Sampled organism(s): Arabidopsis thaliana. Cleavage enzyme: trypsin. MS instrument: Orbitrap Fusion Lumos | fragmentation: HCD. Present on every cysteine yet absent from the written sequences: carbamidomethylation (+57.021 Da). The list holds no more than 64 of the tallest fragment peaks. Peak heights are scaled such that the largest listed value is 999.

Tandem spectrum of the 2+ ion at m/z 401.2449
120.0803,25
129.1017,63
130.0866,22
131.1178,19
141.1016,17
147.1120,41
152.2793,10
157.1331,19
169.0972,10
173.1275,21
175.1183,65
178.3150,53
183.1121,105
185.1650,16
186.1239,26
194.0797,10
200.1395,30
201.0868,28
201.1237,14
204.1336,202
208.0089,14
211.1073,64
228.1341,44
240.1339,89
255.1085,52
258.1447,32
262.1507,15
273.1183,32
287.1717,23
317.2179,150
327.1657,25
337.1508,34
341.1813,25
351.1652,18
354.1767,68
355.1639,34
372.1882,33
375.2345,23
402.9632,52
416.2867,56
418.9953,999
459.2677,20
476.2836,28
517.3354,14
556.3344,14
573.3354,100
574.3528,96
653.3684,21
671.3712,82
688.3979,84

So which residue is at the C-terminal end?
Lysine, written K.

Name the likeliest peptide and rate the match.
- LNGTVIGK - 99%

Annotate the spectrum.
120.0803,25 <?>
129.1017,63 <y1-H2O>
130.0866,22 <y1-NH3>
131.1178,19 <?>
141.1016,17 <?>
147.1120,41 <y1>
152.2793,10 <?>
157.1331,19 <?>
169.0972,10 <?>
173.1275,21 <?>
175.1183,65 <?>
178.3150,53 <?>
183.1121,105 <?>
185.1650,16 <?>
186.1239,26 <y2-H2O>
194.0797,10 <?>
200.1395,30 <a2>
201.0868,28 <?>
201.1237,14 <?>
204.1336,202 <y2>
208.0089,14 <?>
211.1073,64 <b2-NH3>
228.1341,44 <b2>
240.1339,89 <int. GTV-H2O>
255.1085,52 <int. NGT-H2O>
258.1447,32 <int. GTV>
262.1507,15 <?>
273.1183,32 <int. NGT>
287.1717,23 <?>
317.2179,150 <y3>
327.1657,25 <?>
337.1508,34 <?>
341.1813,25 <?>
351.1652,18 <?>
354.1767,68 <?>
355.1639,34 <?>
372.1882,33 <int. NGTV>
375.2345,23 <?>
402.9632,52 <?>
416.2867,56 <y4>
418.9953,999 <?>
459.2677,20 <?>
476.2836,28 <?>
517.3354,14 <y5>
556.3344,14 <?>
573.3354,100 <?>
574.3528,96 <y6>
653.3684,21 <?>
671.3712,82 <y7-NH3>
688.3979,84 <y7>

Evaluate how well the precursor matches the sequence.
The error is -0.4 ppm, given a calculated m/z of 401.2451.

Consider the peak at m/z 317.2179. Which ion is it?
The ion observed at m/z 317.2179 is y3. It represents the last 3 residues (IGK), charge 1+.

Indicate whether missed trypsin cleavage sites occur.
Missed cleavages: none.